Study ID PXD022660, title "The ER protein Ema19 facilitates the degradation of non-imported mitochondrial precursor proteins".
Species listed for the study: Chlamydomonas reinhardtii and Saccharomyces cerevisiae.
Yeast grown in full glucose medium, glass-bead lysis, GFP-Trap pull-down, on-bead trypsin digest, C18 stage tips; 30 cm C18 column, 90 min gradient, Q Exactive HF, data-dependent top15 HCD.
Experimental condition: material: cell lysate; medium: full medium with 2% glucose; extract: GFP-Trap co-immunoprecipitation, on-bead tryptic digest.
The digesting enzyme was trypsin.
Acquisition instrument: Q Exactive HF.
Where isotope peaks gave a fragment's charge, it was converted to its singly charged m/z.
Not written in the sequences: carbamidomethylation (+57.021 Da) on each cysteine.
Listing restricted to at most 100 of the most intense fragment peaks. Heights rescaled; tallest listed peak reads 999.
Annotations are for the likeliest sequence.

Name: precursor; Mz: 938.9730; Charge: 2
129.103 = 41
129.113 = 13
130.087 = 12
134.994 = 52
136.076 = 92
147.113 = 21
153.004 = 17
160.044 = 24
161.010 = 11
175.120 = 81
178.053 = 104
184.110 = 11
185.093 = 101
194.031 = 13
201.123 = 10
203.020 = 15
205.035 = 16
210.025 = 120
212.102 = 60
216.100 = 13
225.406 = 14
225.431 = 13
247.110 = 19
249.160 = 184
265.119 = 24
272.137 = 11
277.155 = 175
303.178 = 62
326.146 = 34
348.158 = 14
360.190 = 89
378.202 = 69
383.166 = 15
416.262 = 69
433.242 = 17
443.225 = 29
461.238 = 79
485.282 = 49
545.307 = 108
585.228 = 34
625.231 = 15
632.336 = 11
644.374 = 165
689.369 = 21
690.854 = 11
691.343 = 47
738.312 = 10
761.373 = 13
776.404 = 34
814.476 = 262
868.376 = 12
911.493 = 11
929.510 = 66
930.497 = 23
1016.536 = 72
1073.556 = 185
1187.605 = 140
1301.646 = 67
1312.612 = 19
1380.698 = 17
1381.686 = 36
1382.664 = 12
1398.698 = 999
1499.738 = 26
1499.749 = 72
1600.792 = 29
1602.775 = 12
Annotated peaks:
175.120,y1
303.178,y2
416.262,y3
545.307,y4
644.374,y5
814.476,y7
929.510,y8
1016.536,y9
1073.556,y10
1187.605,y11
1301.646,y12
1398.698,y13
1499.749,y14
1600.792,y15
277.155,b2
378.202,b3
911.493,y8-H2O
1380.698,y13-H2O
1381.686,y13-NH3
690.854,y13-H2O^2+
691.343,y13-NH3^2+
360.190,b3-H2O
461.238,b4-H2O
249.160,a2
184.110,internal PN-CO
212.102,internal PN
247.110,internal YT-H2O
265.119,internal YT
326.146,internal PNN
383.166,internal PNNG
585.228,internal PNNGSD
129.113,imm. R
136.076,imm. Y
Putative peptide: IYTTPNNGSDGIVEIQR
Match probability: 99%
Modified residues: none | Mass error: -0.6 ppm | Bonds covered: 14 of 16 | Protein match: Endoplasmic reticulum transmembrane helix translocase (SPF1, P39986) | Taxon: Saccharomyces cerevisiae